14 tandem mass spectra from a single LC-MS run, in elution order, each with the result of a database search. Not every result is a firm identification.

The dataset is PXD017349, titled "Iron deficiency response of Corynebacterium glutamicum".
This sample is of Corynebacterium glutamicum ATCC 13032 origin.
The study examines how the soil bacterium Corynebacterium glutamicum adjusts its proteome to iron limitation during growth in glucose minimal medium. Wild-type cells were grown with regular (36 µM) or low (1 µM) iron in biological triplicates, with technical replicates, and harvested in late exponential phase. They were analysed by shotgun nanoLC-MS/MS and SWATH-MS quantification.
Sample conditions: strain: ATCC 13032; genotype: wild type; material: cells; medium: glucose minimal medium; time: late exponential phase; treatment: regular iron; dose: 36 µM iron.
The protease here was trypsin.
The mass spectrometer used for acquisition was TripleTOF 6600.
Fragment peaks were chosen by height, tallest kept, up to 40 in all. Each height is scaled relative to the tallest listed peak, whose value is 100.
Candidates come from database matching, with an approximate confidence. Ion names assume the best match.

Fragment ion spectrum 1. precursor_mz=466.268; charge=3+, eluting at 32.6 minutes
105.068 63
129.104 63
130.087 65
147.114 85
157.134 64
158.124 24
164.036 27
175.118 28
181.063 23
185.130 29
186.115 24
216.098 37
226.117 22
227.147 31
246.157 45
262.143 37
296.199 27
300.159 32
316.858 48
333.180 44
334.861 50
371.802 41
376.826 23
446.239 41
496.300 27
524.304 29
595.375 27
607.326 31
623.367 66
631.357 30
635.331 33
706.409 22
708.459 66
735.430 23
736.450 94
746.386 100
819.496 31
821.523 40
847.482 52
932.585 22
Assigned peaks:
y1 147.114
y2 262.143
y3 333.180
b2 216.098
y1-NH3 130.087
b10-NH3^2 524.304
Proposed peptide: SQNGRPVVLIADK
Estimated confidence: 0.90
Other contenders: none close
Explained intensity: 18%
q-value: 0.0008
Protein: D-3-phosphoglycerate dehydrogenase (Cgl1284, Q8NQY7)
Residues: 2-14
Order not fixed by the main ion series: S1-Q2, N3-I10

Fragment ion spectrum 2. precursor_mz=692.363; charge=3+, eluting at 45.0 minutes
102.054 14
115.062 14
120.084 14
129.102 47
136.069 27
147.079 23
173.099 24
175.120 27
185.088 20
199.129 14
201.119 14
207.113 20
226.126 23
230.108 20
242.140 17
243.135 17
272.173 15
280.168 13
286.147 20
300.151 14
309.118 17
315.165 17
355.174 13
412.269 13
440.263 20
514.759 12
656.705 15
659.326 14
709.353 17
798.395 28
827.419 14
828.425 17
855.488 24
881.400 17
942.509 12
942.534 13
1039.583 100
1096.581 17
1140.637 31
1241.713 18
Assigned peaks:
y1 175.120
y2 272.173
y4 440.263
y8 855.488
y9 942.534
y10 1039.583
y11 1140.637
int ATAA 315.165
imm. F 120.084
Proposed peptide: LDGATAASFTTPSTVKSPAPR
Estimated confidence: 0.90
Other contenders: none close
Explained intensity: 32%
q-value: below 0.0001
Protein: Thiamine biosynthesis multifunctional protein ThiED (theD, Q8NQH1)
Residues: 523-543
Order not fixed by the main ion series: L1-T10, T14-S17, P18-A19

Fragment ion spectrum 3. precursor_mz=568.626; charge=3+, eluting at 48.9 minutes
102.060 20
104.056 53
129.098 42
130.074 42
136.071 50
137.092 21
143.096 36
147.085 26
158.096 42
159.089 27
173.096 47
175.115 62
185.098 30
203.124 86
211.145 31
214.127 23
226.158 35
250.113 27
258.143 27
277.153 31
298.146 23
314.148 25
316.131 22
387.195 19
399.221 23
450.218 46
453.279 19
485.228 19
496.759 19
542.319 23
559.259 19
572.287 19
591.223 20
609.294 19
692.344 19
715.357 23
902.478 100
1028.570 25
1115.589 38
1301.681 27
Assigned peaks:
y4 450.218
y6 692.344
y8 902.478
y10 1115.589
y12 1301.681
y1-NH3 158.096
b3-H2O 314.148
a2 203.124
imm. M 104.056
Proposed peptide: MVTAADGRPIIEMGSR
Estimated confidence: 0.90
Other contenders: none close
Explained intensity: 33%
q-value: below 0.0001
Protein: Nicotinate phosphoribosyltransferase (Cgl2517, Q8NMP9)
Residues: 149-164
Order not fixed by the main ion series: M1-A4, A5-D6, G7-R8, P9-I10, I11-E12, M13-R16

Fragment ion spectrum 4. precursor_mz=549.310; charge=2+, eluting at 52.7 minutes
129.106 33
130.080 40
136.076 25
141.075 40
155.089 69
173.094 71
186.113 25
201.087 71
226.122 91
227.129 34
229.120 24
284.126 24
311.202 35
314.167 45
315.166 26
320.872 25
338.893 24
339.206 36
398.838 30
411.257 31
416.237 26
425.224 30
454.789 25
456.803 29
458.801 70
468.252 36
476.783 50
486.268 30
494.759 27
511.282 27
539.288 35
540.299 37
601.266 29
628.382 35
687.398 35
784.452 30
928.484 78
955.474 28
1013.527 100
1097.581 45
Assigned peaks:
y7 687.398
y8 784.452
b2 201.087
b3 314.167
b5 468.252
b6 539.288
a2 173.094
prec-H2O^2 540.299
Proposed peptide: AELPGALEAVK
Estimated confidence: 0.98
Other contenders: none close
Explained intensity: 22%
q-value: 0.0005
Protein: Serine proteases of the peptidase family S9A (Cgl0340, Q8NTG7)
Residues: 422-432
Order not fixed by the main ion series: A1-E2, L7-K11

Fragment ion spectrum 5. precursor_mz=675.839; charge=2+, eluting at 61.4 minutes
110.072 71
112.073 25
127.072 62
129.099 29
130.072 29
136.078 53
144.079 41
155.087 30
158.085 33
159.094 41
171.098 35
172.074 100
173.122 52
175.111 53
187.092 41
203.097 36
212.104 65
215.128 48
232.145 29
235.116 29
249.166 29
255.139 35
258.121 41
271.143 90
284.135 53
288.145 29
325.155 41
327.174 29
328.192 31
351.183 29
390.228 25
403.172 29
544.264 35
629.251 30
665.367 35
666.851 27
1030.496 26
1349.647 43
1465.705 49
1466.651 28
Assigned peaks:
b2 172.074
b3 271.143
a2 144.079
imm. Y 136.078
imm. W 159.094
Proposed peptide: NGVLYAGEVDWK
Estimated confidence: 0.60
Other contenders: none close

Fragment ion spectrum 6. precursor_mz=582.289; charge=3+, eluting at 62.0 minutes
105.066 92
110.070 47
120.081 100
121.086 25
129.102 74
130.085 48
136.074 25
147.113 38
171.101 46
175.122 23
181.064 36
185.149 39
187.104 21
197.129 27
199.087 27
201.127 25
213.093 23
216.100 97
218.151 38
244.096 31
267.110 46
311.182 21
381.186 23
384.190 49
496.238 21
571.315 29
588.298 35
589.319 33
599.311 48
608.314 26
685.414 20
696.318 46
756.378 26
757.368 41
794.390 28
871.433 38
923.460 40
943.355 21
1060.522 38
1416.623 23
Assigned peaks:
y1 147.113
y2 218.151
y7 794.390
y8 923.460
y9 1060.522
b2 216.100
y1-H2O 129.102
y1-NH3 130.085
y2-NH3 201.127
y14-H2O^2 756.378
int GAD 244.096
imm. H 110.070
imm. F 120.081
imm. F 13C 121.086
Proposed peptide: SQLGADIHEIDNSFAK
Estimated confidence: 0.90
Other contenders: none close
Explained intensity: 43%
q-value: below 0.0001
Protein: 3-oxoacyl-(Acyl-carrier-protein) synthase (Cgl2495, Q8NMS0)
Residues: 654-669
Order not fixed by the main ion series: S1-Q2, L3-I7, I10-F14

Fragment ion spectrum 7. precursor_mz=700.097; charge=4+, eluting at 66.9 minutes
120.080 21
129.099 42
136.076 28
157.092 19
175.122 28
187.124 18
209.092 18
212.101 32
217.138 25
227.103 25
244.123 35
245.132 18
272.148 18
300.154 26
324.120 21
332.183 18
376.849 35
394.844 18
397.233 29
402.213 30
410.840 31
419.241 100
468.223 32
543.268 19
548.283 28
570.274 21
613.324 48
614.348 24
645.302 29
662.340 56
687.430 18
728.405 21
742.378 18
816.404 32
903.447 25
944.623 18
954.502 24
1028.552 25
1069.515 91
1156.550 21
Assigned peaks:
y1 175.122
y3 419.241
y4 548.283
y7 816.404
y8 903.447
b5 543.268
y3-NH3 402.213
y5-NH3 645.302
y10-H2O 1069.515
b2-NH3 227.103
imm. F 120.080
Proposed peptide: KDGLEVPETEIRLDDSPSGPNEPFR
Estimated confidence: 0.90
Other contenders: none close
Explained intensity: 36%
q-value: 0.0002
Protein: Phosphomethylpyrimidine synthase (thiC, Q8NQW7)
Residues: 19-43
Order not fixed by the main ion series: K1-E5, V6-P17, G19-N21, P23-F24

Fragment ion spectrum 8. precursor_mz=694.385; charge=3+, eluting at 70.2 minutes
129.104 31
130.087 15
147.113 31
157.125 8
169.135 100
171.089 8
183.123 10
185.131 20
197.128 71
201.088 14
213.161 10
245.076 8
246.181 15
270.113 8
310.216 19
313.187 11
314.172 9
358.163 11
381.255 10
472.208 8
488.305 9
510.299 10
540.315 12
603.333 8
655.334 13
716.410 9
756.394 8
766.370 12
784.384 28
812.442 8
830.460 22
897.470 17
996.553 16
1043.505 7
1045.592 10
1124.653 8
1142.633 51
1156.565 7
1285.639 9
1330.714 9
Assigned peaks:
y1 147.113
y2 246.181
y4 488.305
y5 603.333
y6 716.410
y7 830.460
y9 1045.592
y10 1142.633
y12 1330.714
y1-H2O 129.104
y1-NH3 130.087
y7-H2O 812.442
y19-H2O^2 996.553
int PSK 313.187
int LAE 314.172
int IDE 358.163
int PSKNI 540.315
Proposed peptide: AGLPVLAESTPSKNIDEIVK
Estimated confidence: 0.90
Other contenders: none close
Explained intensity: 40%
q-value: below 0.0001
Protein: Pyruvate carboxylase (Cgl0689, H7C7K2)
Residues: 137-156
Order not fixed by the main ion series: A1-E8, S9-T10, S12-K13, E17-I18

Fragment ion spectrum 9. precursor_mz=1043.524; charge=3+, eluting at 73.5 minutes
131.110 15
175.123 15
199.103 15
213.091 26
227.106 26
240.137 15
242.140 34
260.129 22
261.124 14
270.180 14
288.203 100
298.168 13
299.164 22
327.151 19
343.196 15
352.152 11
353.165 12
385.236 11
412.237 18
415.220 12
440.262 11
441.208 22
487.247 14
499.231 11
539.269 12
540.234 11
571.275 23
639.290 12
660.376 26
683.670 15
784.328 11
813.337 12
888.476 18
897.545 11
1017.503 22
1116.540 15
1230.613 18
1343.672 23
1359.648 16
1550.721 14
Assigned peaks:
y2 288.203
y5 660.376
y7 888.476
y8 1017.503
y10 1230.613
y11 1359.648
b3 343.196
int GVL 270.180
Proposed peptide: IQTSAAGVLVYPEPDEVENVEIDEKDIR
Estimated confidence: 0.90
Other contenders: none close
Explained intensity: 31%
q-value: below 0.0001
Protein: Peptide chain release factor 1 (prfA, Q8NR57)
Residues: 197-224
Order not fixed by the main ion series: I1-T3, S4-V17, N19-V20, I22-D23, E24-D26, I27-R28

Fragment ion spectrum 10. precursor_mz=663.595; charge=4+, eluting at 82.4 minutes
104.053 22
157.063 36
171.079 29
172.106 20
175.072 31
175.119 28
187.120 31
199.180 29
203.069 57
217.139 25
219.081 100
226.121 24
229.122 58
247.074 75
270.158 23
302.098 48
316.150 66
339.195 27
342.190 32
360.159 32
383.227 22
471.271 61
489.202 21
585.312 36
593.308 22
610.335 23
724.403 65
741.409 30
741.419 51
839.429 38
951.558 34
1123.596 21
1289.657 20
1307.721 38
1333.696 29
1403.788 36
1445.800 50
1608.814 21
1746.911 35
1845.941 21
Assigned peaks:
y1 175.119
y4 471.271
y6 741.409
b2 203.069
b3 316.150
y5-NH3 610.335
y11-NH3 1333.696
y12-H2O 1445.800
y15-H2O 1746.911
y16-H2O 1845.941
a2 175.072
int GED 302.098
int IDM 360.159
imm. M 104.053
Proposed peptide: SDLIDMLVGEDLPQLRDNRPQAR
Estimated confidence: 0.60
Other contenders: none close

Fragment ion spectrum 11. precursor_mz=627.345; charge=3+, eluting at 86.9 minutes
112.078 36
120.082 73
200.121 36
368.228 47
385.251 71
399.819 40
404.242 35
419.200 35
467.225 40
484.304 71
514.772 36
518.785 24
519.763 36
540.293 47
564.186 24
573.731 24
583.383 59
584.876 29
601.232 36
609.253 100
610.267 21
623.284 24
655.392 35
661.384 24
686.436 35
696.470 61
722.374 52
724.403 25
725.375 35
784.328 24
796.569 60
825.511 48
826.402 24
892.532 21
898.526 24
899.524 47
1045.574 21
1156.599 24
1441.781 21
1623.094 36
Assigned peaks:
y3 385.251
y5 583.383
y6 696.470
y8 898.526
y9 1045.574
b6 609.253
y3-NH3 368.228
imm. F 120.082
Proposed peptide: HDVDAAILFSDIVVPLR
Estimated confidence: 0.90
Other contenders: none close
Explained intensity: 29%
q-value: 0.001
Protein: Uroporphyrinogen decarboxylase (hemE, Q8NT75)
Residues: 75-91
Order not fixed by the main ion series: H1-A6, S10-D11, P15-R17

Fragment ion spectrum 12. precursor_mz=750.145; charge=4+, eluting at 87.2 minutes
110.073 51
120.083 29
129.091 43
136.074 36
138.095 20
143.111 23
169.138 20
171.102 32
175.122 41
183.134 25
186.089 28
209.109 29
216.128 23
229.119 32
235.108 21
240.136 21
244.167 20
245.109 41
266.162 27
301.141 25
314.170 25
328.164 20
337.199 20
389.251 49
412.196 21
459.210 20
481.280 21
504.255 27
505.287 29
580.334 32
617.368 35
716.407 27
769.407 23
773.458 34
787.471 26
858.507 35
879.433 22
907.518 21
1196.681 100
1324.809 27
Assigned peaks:
y1 175.122
y3 389.251
y5 617.368
y7 787.471
y8 858.507
y12 1196.681
y13 1324.809
b2 229.119
int PAA 240.136
int VVD 314.170
int AHK 337.199
int PAAVAA 481.280
imm. H 110.073
imm. F 120.083
imm. Y 136.074
Proposed peptide: IDEGQDFLAVVDYAHKPAAVAAVLDTLR
Estimated confidence: 0.90
Other contenders: none close
Explained intensity: 46%
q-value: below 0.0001
Protein: UDP-N-acetylmuramoyl-L-alanyl-D-glutamate--2,6-diaminopimelate ligase (murE, Q8NNN0)
Residues: 350-377
Order not fixed by the main ion series: I1-D2, E3-H15, P17-V20, A22-V23, L24-D25, T26-L27

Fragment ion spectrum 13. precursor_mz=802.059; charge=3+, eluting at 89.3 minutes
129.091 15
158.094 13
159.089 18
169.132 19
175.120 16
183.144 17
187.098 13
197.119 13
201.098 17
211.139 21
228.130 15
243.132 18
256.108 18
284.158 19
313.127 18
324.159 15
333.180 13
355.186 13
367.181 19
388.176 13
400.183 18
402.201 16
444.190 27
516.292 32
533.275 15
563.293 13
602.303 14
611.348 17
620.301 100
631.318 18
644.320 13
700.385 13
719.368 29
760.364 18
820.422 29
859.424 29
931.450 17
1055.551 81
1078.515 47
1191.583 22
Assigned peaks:
y1 175.120
y5 533.275
y6 620.301
y7 719.368
y8 820.422
y10 1078.515
y11 1191.583
y1-NH3 158.094
y8-NH3^2 402.201
y9-H2O 931.450
int PMSQ 444.190
Proposed peptide: GDNAPMSQISLVLEETVSAEASR
Estimated confidence: 0.90
Other contenders: none close
Explained intensity: 37%
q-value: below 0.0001
Protein: Large ribosomal subunit protein bL17 (rplQ, Q8NSV1)
Residues: 105-127
Order not fixed by the main ion series: G1-V12, A19-S22

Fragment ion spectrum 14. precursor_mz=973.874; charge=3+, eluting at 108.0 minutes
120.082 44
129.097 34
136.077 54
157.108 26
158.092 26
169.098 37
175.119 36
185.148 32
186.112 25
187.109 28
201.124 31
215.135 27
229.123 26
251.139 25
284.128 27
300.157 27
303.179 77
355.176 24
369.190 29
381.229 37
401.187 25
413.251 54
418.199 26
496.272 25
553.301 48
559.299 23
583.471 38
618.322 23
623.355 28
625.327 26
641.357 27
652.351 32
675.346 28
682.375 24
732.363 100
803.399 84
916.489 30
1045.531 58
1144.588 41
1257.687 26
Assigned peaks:
y1 175.119
y3 303.179
y4 418.199
y6 618.322
y7 675.346
y8 732.363
y9 803.399
y10 916.489
y11 1045.531
y12 1144.588
y13 1257.687
b6 553.301
y1-H2O 157.108
y1-NH3 158.092
int PA 169.098
int TV 201.124
int ALD 300.157
Proposed peptide: GVDPAIVEIALDIAATLLVEIAGGTVDAGR
Estimated confidence: 0.90
Other contenders: none close
Explained intensity: 50%
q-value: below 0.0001
Protein: Phenylalanine--tRNA ligase beta subunit (pheT, Q8NQN6)
Residues: 383-412
Order not fixed by the main ion series: G1-I6, V7-L17, T25-V26, A28-G29